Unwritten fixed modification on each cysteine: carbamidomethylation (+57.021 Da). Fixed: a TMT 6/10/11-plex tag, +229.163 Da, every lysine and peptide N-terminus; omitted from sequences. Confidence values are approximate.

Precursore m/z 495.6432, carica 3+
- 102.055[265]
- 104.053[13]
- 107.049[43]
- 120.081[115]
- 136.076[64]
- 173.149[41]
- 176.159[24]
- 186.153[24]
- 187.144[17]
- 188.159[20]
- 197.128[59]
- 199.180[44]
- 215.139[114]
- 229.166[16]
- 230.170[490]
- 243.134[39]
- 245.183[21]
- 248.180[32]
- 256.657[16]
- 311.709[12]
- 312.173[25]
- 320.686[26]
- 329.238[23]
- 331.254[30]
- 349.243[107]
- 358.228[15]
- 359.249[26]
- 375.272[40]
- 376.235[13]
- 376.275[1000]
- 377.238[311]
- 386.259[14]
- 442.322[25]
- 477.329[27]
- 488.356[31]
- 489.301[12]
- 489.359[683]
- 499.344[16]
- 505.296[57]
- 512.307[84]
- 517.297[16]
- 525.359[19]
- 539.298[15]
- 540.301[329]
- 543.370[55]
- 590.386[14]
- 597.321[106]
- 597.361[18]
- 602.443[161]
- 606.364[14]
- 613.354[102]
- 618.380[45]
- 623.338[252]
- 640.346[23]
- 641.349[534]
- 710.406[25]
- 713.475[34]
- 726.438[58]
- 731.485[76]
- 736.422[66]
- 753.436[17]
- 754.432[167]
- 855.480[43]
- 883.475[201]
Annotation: 376.275 y1, 489.359 y2, 245.183 y2++, 602.443 y3, 731.485 y4, 377.238 b1, 540.301 b2, 641.349 b3, 754.432 b4, 883.475 b5, 359.249 y1-NH3, 713.475 y4-H2O, 623.338 b3-H2O, 736.422 b4-H2O, 349.243 a1, 512.307 a2, 613.354 a3, 726.438 a4, 855.480 a5, 187.144 int(TI-CO), 197.128 int(TI-H2O), 215.139 int(TI), 243.134 int(IE), 102.055 Imm-E, 120.081 Imm-F, 136.076 Imm-Y, 230.170 tag ion
Best candidate: FYTIEILK
Match probability: 99%
Calculated mass: 1483.9056 Da
Precursor mass error: +1.5 ppm
Explained intensity: 84%
Source protein: Prolactin-inducible protein (PIP, P12273)
Protein positions: 137-144

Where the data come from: The sample material stems from Homo sapiens. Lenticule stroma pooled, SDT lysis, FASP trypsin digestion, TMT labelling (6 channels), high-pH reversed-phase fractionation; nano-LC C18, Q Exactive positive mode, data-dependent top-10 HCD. Sample details: run type: fraction series; material: corneal stroma tissue (surgical lenticule); clinical group: myopia; tmt channels: low myopia (3 pools) and high myopia (3 pools); fraction: fraction 14. The digestion used trypsin. How were the spectra acquired? On Q Exactive, using HCD.